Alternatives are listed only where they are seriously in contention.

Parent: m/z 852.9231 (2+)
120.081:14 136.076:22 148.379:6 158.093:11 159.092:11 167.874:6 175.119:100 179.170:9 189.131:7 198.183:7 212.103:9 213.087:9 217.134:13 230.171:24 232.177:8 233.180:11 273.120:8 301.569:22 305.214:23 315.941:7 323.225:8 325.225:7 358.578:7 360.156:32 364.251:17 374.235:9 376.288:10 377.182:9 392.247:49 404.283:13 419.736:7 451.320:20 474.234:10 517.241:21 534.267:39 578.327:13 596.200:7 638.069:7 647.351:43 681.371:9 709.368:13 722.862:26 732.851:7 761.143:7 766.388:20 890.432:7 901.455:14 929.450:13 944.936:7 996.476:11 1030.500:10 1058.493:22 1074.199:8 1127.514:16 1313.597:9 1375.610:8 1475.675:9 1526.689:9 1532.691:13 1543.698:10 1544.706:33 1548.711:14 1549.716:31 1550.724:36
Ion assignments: 175.12 is y_1 +R, 534.27 is y_4 +PFD, 647.35 is y_5 +L, 996.48 is y_8 +GYE, 1127.51 is y_9 +M, 1313.60 is y_10 +W, 392.25 is b_1 +(+304.21)-S, 578.33 is b_2 +W, 709.37 is b_3 +M, 766.39 is b_4 +G, 929.45 is b_5 +Y, 1058.49 is b_6 +E, 158.09 is y_1-17, 273.12 is y_2-17, 517.24 is y_4-17, 364.25 is a_1, 681.37 is a_3, 901.46 is a_5, 1030.50 is a_6, 360.16 is internal PFD, 120.08 is immonium F, 136.08 is immonium Y, 159.09 is immonium W, 305.21 is cleaved tag
Peptide: (+304.21)-SWMGYELPFDR
Estimated confidence: confident
Mods: a TMTpro tag on the N-terminus
Monoisotopic mass: 1703.8302 Da
Bonds covered: 8 of 10
Observed mass: 1703.832 Da

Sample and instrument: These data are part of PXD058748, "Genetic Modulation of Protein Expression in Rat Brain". The sample under study is from Rattus norvegicus. Sample details: material: whole brain. The digesting enzyme was trypsin. Measured on Orbitrap Fusion (HCD).